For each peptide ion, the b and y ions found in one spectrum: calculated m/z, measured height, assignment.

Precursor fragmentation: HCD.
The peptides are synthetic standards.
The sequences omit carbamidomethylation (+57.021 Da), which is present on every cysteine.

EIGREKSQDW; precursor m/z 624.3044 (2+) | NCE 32
205.097  0.250 (y_1)
243.134  0.062 (b_2)
320.124  0.406 (y_2)
400.717  0.062 (b_7++)
456.257  0.125 (b_4)
464.746  0.094 (b_8++)
503.241  0.094 (y_8++)
522.259  1.000 (b_9++)
559.783  0.188 (y_9++)
585.299  0.094 (b_5)
713.394  0.438 (b_6)
800.426  0.125 (b_7)
928.485  0.188 (b_8)
1005.475  0.344 (y_8)
1043.512  0.188 (b_9)

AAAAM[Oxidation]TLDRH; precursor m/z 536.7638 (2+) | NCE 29
143.081  0.480 (b_2)
156.077  0.580 (y_1)
214.119  0.550 (b_3)
285.156  0.240 (b_4)
312.178  0.250 (y_2)
394.690  0.230 (y_6++)
427.205  0.210 (y_3)
430.208  0.530 (y_7++)
432.191  0.060 (b_5)
465.727  1.000 (y_8++)
501.245  0.400 (y_9++)
540.289  0.250 (y_4)
641.337  0.560 (y_5)
761.350  0.050 (b_8)
788.372  0.500 (y_6)
859.409  0.290 (y_7)
917.451  0.220 (b_9)
930.446  0.250 (y_8)

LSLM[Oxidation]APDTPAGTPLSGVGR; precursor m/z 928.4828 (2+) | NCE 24
175.119  0.060 (y_1)
314.207  0.060 (b_3)
388.230  0.070 (y_4)
461.243  0.190 (b_4)
475.262  0.070 (y_5)
532.280  0.390 (b_5)
588.346  0.020 (y_6)
629.333  0.030 (b_6)
662.846  0.110 (y_14++)
685.399  0.320 (y_7)
698.365  0.160 (y_15++)
744.360  0.050 (b_7)
771.883  0.150 (y_16++)
786.447  0.060 (y_8)
828.425  0.180 (y_17++)
843.468  0.120 (y_9)
845.407  0.170 (b_8)
871.941  0.030 (y_18++)
914.505  0.030 (y_10)
1011.558  0.580 (y_11)
1013.497  0.040 (b_10)
1070.519  0.030 (b_11)
1112.606  0.120 (y_12)
1171.566  0.100 (b_12)
1227.633  0.040 (y_13)
1324.686  1.000 (y_14)
1395.723  0.240 (y_15)
1542.758  0.030 (y_16)
1624.825  0.030 (b_17)

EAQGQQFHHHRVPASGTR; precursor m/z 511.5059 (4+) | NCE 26
201.087  0.020 (b_2)
373.204  0.020 (y_10+++)
418.890  0.030 (y_11+++)
422.243  0.010 (y_8++)
467.913  0.060 (y_12+++)
490.773  0.050 (y_9++)
510.599  0.140 (y_13+++)
553.285  0.080 (y_14+++)
559.302  0.060 (y_10++)
572.293  1.000 (y_15+++)
588.310  0.030 (y_6)
614.979  0.180 (y_16+++)
627.832  0.030 (y_11++)
638.658  0.050 (y_17+++)
701.366  0.020 (y_12++)
765.395  0.020 (y_13++)

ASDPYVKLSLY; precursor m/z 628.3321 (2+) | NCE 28
159.076  0.070 (b_2)
182.081  0.340 (y_1)
274.103  0.110 (b_3)
295.165  0.130 (y_2)
371.156  0.020 (b_4)
443.258  0.010 (y_7++)
481.253  0.020 (b_9++)
491.784  1.000 (y_8++)
495.281  0.020 (y_4)
534.219  0.030 (b_5)
549.297  0.140 (y_9++)
623.376  0.210 (y_5)
633.288  0.110 (b_6)
722.445  0.180 (y_6)
761.383  0.010 (b_7)
874.467  0.050 (b_8)
885.508  0.150 (y_7)
961.499  0.120 (b_9)
982.561  0.410 (y_8)
1074.583  0.070 (b_10)
1097.588  0.060 (y_9)

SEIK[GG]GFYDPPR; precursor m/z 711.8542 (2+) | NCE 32
175.119  0.110 (y_1)
217.082  0.170 (b_2)
272.172  0.020 (y_2)
330.166  0.030 (b_3)
369.224  1.000 (y_3)
484.251  0.020 (y_4)
547.275  0.060 (y_8++)
572.304  0.050 (b_4)
603.817  0.030 (y_9++)
647.315  0.060 (y_5)
776.394  0.010 (b_6)
794.383  0.050 (y_6)
851.405  0.450 (y_7)
1054.484  0.030 (b_8)
1093.542  0.140 (y_8)
1206.627  0.040 (y_9)

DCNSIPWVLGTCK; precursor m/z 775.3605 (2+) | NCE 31
147.113  0.020 (y_1)
276.065  0.180 (b_2)
307.143  0.030 (y_2)
390.108  0.050 (b_3)
408.191  0.010 (y_3)
465.213  0.120 (y_4)
477.140  0.170 (b_4)
480.752  0.010 (y_8++)
578.297  0.150 (y_5)
590.224  0.010 (b_5)
677.365  0.050 (y_6)
863.444  0.030 (y_7)
960.497  1.000 (y_8)
1073.581  0.070 (y_9)
1160.613  0.030 (y_10)
1274.656  0.050 (y_11)

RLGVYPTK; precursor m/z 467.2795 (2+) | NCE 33
147.113  0.210 (y_1)
248.160  0.090 (y_2)
295.176  0.010 (b_5++)
345.213  0.210 (y_3)
394.227  0.010 (b_7++)
426.282  0.330 (b_4)
508.277  0.030 (y_4)
589.346  1.000 (b_5)
664.366  0.010 (y_6)
686.398  0.010 (b_6)
787.446  0.140 (b_7)